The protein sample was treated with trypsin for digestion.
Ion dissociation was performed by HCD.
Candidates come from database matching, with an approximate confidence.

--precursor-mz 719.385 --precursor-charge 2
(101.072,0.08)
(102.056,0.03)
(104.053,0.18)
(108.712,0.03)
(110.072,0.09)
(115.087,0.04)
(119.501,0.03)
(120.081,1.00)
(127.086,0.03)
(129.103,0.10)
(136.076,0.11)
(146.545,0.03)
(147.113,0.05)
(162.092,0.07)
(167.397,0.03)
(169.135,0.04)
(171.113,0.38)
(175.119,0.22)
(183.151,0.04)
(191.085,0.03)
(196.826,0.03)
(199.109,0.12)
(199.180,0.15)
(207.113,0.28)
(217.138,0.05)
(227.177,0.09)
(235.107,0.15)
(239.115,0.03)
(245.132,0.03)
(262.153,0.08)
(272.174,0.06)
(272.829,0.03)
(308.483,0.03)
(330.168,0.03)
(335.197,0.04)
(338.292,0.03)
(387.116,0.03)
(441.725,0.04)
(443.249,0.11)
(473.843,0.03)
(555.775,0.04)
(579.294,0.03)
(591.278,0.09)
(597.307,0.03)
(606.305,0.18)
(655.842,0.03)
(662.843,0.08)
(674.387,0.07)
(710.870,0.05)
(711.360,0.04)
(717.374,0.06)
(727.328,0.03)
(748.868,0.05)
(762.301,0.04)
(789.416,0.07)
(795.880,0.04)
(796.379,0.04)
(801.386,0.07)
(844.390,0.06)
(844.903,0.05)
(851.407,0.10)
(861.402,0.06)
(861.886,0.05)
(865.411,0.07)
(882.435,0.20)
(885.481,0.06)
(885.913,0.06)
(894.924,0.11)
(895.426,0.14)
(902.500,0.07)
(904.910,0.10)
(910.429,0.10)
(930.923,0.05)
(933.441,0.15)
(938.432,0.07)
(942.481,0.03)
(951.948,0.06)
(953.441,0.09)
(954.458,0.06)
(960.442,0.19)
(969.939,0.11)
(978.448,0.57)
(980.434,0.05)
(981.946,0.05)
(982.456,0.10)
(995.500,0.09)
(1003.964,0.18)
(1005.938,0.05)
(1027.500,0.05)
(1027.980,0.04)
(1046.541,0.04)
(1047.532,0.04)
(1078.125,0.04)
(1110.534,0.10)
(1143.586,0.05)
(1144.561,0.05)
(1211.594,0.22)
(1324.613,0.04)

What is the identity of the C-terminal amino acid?
That is arginine (R).

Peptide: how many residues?
The peptide has 12 residues.

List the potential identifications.
  ILTDIYKEAESR (99%)

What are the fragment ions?
175.119 [y(1)]; 262.153 [y(2)]; 591.278 [y(5)]; 882.435 [y(7)]; 441.725 [y(7)^2+]; 995.500 [y(8)]; 1110.534 [y(9)]; 555.775 [y(9)^2+]; 1211.594 [y(10)]; 606.305 [y(10)^2+]; 662.843 [y(11)^2+]; 227.177 [b(2)]; 443.249 [b(4)]; 865.411 [y(7)-NH3]; 199.180 [a(2)]; 710.870 [p-NH3^2+]; 330.168 [int LTD]; 102.056 [immonium E]; 136.076 [immonium Y]